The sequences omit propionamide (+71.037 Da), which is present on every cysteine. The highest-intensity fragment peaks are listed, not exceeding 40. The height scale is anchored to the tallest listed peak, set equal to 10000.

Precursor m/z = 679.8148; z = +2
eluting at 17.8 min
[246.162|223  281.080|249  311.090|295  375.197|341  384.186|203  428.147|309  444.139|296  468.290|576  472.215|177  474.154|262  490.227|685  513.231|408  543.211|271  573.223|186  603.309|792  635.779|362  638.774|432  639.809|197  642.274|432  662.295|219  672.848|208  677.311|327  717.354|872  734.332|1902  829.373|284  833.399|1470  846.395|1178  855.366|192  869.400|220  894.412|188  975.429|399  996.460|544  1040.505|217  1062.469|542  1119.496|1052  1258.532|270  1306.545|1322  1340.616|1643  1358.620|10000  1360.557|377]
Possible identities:
1) [-17.0265]-QKGSEENLDEAR [secure]
Modifications: cyclisation to pyroglutamate on the N-terminus
Calculated monoisotopic mass: 1357.6110 Da
Error: +3.0 ppm
Explained intensity: 58%
Bond coverage: 8 of 11
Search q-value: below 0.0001
Taxon: Homo sapiens
Measured neutral mass: 1357.615 Da
Stretches of unproven order: Q1-K2, E10-R12
Peak assignments: y3 = 375.197; b4 = 384.186; y4-H2O = 472.215; y4 = 490.227; b5 = 513.231; y5 = 603.309; b6 = 642.274; y6 = 717.354; y7-NH3 = 829.373; y7 = 846.395; b8 = 869.400; y8 = 975.429; y9 = 1062.469; y10 = 1119.496; precursor = 1358.620

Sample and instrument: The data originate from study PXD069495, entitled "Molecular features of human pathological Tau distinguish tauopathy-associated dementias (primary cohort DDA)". Material from Homo sapiens was analysed. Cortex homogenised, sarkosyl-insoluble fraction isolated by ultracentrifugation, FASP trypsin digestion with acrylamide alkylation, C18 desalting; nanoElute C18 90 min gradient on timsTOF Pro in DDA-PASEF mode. Experimental condition: material: cerebral cortex; clinical group: Alzheimer disease; extract: sarkosyl-insoluble fraction. The peptides come from proteins digested with trypsin. Instrument for these spectra: timsTOF Pro.